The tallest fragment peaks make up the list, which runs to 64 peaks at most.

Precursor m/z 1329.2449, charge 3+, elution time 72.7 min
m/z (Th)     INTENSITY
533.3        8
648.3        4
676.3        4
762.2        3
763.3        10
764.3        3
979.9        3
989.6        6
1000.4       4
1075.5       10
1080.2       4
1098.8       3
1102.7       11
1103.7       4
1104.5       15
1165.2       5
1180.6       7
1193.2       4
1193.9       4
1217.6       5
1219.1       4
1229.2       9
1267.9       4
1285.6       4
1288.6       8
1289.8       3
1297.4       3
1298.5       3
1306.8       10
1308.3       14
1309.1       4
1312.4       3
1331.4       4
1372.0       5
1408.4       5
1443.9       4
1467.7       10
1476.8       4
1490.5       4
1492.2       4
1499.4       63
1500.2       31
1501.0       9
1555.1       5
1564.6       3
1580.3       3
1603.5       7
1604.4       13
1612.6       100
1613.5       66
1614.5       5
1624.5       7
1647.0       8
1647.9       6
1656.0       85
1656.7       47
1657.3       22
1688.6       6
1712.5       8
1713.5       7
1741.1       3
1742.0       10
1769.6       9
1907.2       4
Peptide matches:
  DADFGGISPEPSAENLGGLAEAM(+15.99)AEHDADLGVANDGDADR - 90%
Chemical formula: C163H249N47O68S
Calculated mass: 3984.7192 Da
Precursor error: -1.6 ppm
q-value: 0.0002
Neutral mass: 3984.713 Da
Fragment matches: y32++ or b33++ (1612.6) | y33++ (1656.0) | y30++ or b30++ (1499.4) | y33+++ (1104.5) | y11 (1102.7) | y32+++ (1075.5) | b8 (763.3) | y26++ (1306.8) | y37+++ (1229.2) | y36++ (1769.6) | y33-H2O++ (1647.0) | y13 (1288.6) | y34++ (1712.5) | y5 (533.3) | y23++ (1165.2) | y12 (1217.6) | b7 (676.3) | y11 13C (1103.7) | y21++ (1080.2) | y6 (648.3) | y19++ (979.9) | y7 (762.2) | y35++ (1741.1) | b8 13C (764.3)

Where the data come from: The sample analysed here came from Haloferax volcanii. Proteins were cut into peptides with trypsin. Data were collected with CID fragmentation on LTQ Orbitrap Velos. Expect fragment mass errors of up to 0.5 m/z.